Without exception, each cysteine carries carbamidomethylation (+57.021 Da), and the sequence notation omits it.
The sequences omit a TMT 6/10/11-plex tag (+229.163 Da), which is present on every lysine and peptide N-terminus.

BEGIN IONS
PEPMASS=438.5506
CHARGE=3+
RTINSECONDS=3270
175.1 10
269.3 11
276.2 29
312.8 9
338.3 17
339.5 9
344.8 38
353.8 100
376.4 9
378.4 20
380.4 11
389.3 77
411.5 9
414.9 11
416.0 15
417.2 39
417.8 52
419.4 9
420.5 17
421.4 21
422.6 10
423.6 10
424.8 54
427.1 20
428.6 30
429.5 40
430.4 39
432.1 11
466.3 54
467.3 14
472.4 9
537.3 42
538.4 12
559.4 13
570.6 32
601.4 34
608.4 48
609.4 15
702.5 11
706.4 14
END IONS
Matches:
* AEEM[Oxidation]AAQYR 0.99
Mods: oxidation on M4
Calculated monoisotopic mass: 1312.6284 Da
Precursor mass error: +1.2 ppm
Intensity explained: 58%
Cleavages seen: 6 of 8
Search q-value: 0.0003
Species: Synechococcus sp.
Stretches of unproven order: A1-E3
Assigned peaks:
y1	175.1
y4++	269.3
y2	338.3
b4-H2O++	344.8
b4++	353.8
y6++	378.4
b5-H2O++	380.4
b5++	389.3
b6-H2O++	416.0
b6++	424.8
y3	466.3
y3 isotope	467.3
y4	537.3
y4 isotope	538.4
b3	559.4
b8++	570.6
y5	608.4
y5 isotope	609.4
b4	706.4

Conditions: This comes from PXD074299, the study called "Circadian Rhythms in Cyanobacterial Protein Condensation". Sample organism: Synechococcus elongatus PCC 7942 = FACHB-805. Sample conditions: strain: PCC 7942; time: dawn; extract: insoluble pellet fraction. The proteins underwent trypsin digestion. Instrument = Orbitrap Fusion Lumos; fragmentation = CID. Fragment masses are of low resolution, good to about 0.5 m/z.